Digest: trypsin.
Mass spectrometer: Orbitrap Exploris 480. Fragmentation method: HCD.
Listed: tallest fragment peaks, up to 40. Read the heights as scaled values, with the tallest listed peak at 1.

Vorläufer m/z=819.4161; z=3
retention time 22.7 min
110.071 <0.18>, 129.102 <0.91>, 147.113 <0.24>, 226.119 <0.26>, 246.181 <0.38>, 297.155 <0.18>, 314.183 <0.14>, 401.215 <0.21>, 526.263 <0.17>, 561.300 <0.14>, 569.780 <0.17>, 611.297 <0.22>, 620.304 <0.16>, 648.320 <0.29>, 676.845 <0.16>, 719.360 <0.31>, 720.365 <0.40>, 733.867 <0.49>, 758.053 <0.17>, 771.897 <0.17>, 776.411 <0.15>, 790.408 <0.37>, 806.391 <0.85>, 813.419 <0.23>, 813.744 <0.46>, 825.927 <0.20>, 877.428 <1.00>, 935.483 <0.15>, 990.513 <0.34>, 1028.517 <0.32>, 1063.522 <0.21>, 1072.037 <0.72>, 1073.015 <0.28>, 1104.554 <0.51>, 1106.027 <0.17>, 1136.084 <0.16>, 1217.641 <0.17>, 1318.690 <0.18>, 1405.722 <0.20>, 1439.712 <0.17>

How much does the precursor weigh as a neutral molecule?
(m/z − 1.00728) × 3 = 2455.226 Da.

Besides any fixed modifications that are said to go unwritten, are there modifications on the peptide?
No, nothing to report.

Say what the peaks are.
147.11  y1 +K
246.18  y2 +V
648.32  y6
719.36  y7 +A
806.39  y8 +S
877.43  y9 +A
990.51  y10 +L
1104.55  y11 +N
1217.64  y12 +L
1318.69  y13 +T
1405.72  y14 +S
771.90  y15++ +H
935.48  y18++ +VVE
1028.52  y20++ +GE
1072.04  y21++ +S
1136.08  y22++ +K
314.18  b3 +ANK
401.22  b4 +S
526.26  b10++
569.78  b11++ +S
620.30  b12++ +T
676.85  b13++ +L
733.87  b14++ +N
790.41  b15++ +L
825.93  b16++ +A
1106.03  b22++
129.10  y1-H2O
1063.52  y21-NH3++
297.16  b3-NH3
611.30  b12-H2O++
813.42  precursor-H2O+++
813.74  precursor-NH3+++
110.07  imm. H

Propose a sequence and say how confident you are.
ANKSGEVVEHSTLNLASASAEDVK
Certainty: 0.99

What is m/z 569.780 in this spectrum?
It is b11++ at m/z 569.780: the first 11 residues (ANKSGEVVEHS), charge 2+.

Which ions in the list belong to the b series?
b3, b4, b10, b11, b12, b13, b14, b15, b16 and b22.

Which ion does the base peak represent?
The peak at m/z 877.428 is y9: the last 9 residues (ASASAEDVK), charge 1+.

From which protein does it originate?
Na(+)-translocating NADH-quinone reductase subunit A (nqrA, F0RB65, Cellulophaga lytica), residues 97 to 120.